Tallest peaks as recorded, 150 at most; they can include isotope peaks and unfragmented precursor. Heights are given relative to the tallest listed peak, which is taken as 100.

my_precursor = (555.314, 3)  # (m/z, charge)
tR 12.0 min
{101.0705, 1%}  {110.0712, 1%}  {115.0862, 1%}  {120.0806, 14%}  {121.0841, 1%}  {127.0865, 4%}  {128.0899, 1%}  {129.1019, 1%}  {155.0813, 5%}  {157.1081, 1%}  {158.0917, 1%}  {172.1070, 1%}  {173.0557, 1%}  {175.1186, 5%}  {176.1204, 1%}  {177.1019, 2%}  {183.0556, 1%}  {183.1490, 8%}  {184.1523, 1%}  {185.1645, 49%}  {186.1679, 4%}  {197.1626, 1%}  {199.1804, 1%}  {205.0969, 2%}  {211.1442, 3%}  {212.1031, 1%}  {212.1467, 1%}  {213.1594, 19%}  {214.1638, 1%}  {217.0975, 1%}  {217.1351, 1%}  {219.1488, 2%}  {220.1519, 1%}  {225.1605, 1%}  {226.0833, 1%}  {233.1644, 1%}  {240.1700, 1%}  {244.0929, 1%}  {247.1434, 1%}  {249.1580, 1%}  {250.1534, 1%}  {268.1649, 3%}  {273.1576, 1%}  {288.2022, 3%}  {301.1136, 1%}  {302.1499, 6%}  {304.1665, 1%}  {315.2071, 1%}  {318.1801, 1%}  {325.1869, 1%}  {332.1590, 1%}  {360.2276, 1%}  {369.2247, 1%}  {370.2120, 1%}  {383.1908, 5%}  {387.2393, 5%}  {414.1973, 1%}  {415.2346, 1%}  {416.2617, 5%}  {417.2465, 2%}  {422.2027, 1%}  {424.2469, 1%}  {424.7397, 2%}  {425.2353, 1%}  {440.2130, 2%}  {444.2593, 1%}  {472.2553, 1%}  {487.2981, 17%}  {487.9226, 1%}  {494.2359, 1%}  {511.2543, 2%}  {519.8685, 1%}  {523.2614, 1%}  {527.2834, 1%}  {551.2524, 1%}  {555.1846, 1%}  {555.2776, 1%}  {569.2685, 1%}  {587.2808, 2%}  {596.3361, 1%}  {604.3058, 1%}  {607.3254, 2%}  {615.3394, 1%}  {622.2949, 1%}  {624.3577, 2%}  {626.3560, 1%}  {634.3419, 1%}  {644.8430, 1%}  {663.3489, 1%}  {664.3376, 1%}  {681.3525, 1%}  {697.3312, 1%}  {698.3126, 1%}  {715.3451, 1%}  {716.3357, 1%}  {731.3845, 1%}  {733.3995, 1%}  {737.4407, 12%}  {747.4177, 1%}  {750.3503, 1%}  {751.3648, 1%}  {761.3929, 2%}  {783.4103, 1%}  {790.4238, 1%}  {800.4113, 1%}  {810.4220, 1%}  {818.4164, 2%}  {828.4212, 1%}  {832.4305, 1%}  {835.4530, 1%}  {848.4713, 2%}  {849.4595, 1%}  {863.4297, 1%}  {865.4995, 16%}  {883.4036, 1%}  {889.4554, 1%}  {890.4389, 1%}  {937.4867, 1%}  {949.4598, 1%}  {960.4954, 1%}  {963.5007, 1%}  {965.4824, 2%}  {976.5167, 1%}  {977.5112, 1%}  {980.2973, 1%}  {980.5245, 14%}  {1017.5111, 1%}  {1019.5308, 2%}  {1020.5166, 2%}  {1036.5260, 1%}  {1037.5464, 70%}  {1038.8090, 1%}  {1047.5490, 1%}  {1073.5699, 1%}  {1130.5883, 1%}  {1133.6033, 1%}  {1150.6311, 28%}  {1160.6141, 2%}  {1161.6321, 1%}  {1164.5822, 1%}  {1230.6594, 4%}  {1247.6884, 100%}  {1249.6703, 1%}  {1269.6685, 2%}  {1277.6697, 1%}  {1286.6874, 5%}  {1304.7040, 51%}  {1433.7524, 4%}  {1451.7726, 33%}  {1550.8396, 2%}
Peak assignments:
y1 +R	175.1186
y2 +L	288.2022
y3 +Q	416.2617
y4 +A	487.2981
y5 +H	624.3577
y6 +L	737.4407
y6²⁺	369.2247
y7 +Q	865.4995
y8 +D	980.5245
y9 +G	1037.5464
y10 +L	1150.6311
y11 +P	1247.6884
y12 +G	1304.7040
y13 +F	1451.7726
y14 +V	1550.8396
b2 +LV	213.1594
b3 +F	360.2276
b4 +G	417.2465
y1-H2O	157.1081
y1-NH3	158.0917
y5-NH3	607.3254
y5-NH3²⁺	304.1665
y7-NH3	848.4713
y7-NH3²⁺	424.7397
y8-NH3	963.5007
y9-H2O	1019.5308
y9-NH3	1020.5166
y10-NH3	1133.6033
y11-H2O²⁺	615.3394
y12-H2O	1286.6874
y13-H2O	1433.7524
b11-NH3	1160.6141
b12-H2O	1230.6594
a2	185.1645
internal-GP-CO	127.0865
internal-GP	155.0813
internal-GD	173.0557
internal-FG-CO	177.1019
internal-PL-CO	183.1490
internal-FG	205.0969
internal-PL	211.1442
internal-VF-CO	219.1488
internal-DQ	244.0929
internal-VF	247.1434
internal-GPL	268.1649
internal-GDQ	301.1136
internal-FGP	302.1499
internal-GPLG	325.1869
internal-PLGD	383.1908
internal-LGDQ	414.1973
internal-FGPL	415.2346
internal-DQLH	494.2359
immonium Q	101.0705
immonium H	110.0712
immonium F	120.0806
immonium F iso1	121.0841
internal-GP-CO iso1	128.0899
y1 iso1	176.1204
internal-PL-CO iso1	184.1523
a2 iso1	186.1679
internal-PL iso1	212.1467
b2 iso1	214.1638
internal-VF-CO iso1	220.1519
Likeliest peptide: LVFGPLGDQLHAQLR, probability 99%
PTMs: none
Molecular formula: C76H122N22O20
Share of listed intensity explained: 89%
Cleavages seen: 14 of 14
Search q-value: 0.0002
Stretches of unproven order: none

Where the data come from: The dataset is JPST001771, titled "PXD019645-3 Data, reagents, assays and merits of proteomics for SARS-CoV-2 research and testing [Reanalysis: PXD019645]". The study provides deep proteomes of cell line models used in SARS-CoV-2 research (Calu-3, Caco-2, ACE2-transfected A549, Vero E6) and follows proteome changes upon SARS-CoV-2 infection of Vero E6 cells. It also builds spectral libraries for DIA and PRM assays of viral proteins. Recorded for this sample: material: cells. Peptides were generated by digestion with trypsin. Instrument | Orbitrap Fusion Lumos.